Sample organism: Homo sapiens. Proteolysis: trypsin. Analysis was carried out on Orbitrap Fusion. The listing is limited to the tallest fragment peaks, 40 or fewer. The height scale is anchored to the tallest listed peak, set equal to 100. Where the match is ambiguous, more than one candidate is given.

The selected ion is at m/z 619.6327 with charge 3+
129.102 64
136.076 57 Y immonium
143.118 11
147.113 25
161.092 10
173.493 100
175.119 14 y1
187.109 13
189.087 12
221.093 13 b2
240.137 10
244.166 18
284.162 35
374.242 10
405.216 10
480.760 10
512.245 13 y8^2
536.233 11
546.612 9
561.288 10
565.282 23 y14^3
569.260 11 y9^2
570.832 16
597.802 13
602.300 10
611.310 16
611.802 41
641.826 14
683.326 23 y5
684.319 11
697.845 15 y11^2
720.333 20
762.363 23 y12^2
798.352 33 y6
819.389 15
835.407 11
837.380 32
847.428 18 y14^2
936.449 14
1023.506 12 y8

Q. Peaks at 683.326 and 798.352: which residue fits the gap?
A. The gap comes to 115.026. The residue that fits is aspartate (D), residue mass 115.027.

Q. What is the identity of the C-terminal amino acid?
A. Residue: arginine (R).

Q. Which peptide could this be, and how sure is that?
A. YGLEKENPKDYC[Carboxymethyl]IAR - 0.99